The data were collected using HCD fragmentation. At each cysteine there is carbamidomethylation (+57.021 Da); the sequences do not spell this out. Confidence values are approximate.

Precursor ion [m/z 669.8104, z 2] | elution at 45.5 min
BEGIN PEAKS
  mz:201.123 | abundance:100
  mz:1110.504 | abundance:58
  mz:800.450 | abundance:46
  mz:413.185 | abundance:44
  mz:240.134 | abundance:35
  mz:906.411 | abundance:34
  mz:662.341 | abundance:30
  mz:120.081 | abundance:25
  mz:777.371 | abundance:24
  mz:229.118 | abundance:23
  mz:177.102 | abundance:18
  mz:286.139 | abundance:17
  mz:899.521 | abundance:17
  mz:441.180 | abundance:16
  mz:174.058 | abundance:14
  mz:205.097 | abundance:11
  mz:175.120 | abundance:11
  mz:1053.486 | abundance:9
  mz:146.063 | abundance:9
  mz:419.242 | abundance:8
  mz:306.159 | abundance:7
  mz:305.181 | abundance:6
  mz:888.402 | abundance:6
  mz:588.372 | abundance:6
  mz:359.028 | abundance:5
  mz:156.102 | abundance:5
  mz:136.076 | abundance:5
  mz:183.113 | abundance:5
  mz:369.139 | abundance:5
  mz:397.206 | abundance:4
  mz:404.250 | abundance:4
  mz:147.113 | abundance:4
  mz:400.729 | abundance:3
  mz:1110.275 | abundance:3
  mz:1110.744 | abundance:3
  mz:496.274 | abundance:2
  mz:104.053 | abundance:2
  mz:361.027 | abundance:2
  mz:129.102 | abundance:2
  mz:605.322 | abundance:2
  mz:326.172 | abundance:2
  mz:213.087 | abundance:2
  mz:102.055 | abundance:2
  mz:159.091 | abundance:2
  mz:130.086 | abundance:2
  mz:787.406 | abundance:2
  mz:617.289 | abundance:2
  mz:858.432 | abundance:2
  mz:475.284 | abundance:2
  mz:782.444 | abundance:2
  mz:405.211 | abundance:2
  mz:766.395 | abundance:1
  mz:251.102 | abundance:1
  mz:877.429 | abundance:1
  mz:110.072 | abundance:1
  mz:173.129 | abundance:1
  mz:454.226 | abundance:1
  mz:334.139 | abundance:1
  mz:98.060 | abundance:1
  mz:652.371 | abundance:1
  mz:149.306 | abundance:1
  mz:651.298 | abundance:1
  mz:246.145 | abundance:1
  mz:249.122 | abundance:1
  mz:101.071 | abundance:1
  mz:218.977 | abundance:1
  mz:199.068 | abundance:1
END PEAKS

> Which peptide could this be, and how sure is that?
DIGFEDGWLMR (very high)

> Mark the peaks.
immonium E: 102.055
immonium M: 104.053
immonium F: 120.081
immonium W: 159.091
y1: 175.120
internal-GF-CO: 177.102
a2: 201.123
internal-GF: 205.097
b2: 229.118
b3: 286.139
y2: 306.159
internal-GFE: 334.139
y3: 419.242
y4: 605.322
y5: 662.341
y6: 777.371
y7-H2O: 888.402
y7: 906.411
y8: 1053.486
y9: 1110.504

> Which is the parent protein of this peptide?
Lysosomal phospholipase A and acyltransferase (PLA2G15, Q8NCC3), residues 301 to 311.

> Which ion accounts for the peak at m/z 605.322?
At m/z 605.322: y4, corresponding to the last 4 residues (WLMR), charge 1+.

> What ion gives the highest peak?
m/z: 201.123 | Ion: a2 | Description: the first 2 residues (DI), charge 1+, minus CO

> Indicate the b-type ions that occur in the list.
b2 and b3.